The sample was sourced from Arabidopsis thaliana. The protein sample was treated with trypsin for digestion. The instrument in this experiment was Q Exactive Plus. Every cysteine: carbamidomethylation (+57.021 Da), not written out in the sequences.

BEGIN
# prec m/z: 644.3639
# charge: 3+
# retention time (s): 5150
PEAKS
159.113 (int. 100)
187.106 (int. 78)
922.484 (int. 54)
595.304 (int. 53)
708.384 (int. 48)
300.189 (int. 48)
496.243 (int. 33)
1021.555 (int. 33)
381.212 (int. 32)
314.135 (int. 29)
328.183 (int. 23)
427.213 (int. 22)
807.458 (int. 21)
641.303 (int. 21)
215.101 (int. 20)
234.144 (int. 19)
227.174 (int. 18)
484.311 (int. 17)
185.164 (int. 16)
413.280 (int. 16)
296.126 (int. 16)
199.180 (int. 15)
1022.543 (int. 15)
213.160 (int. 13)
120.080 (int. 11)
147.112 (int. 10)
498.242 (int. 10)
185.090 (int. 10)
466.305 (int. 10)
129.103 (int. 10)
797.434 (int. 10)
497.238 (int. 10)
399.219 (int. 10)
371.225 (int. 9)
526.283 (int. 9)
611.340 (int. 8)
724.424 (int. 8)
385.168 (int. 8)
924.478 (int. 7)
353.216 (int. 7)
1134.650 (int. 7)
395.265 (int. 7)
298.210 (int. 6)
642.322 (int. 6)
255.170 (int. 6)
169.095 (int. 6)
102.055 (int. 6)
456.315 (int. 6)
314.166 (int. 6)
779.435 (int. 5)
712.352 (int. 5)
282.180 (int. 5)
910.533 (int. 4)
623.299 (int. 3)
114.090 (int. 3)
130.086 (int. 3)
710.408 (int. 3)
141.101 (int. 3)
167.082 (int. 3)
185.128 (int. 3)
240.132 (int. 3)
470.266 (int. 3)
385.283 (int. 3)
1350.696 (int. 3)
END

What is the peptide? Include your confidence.
- SVLLAPSEIVDVLVDFSK, probability 99%

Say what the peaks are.
ion	m/z
a2	159.113
b2	187.106
y8	922.484
y5	595.304
y6	708.384
b3	300.189
y4	496.243
y9	1021.555
y3	381.212
PSE internal	314.135
IVD internal	328.183
y7	807.458
VD internal	215.101
y2	234.144
LL internal	227.174
b5	484.311
VL-CO internal	185.164
b4	413.280
LL-CO internal	199.180
VL internal	213.160
immonium F	120.080
y1	147.112
PS internal	185.090
b5-H2O	466.305
y1-H2O	129.103
b8	797.434
PSEIV internal	526.283
APSE internal	385.168
y10	1134.650
b4-H2O	395.265
LLA internal	298.210
b2-H2O	169.095
immonium E	102.055
a5	456.315
b8-H2O	779.435
b3-H2O	282.180
b9	910.533
y1-NH3	130.086
PS-H2O internal	167.082
LA internal	185.128
a4	385.283
y12	1350.696

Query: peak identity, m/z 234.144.
The peak at m/z 234.144 comes from y2, that is, the last 2 residues (SK), charge 1+.

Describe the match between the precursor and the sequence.
The calculated m/z equals 644.3627; accordingly, the error equals +1.8 ppm.

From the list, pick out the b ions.
b2, b3, b4, b5, b8 and b9.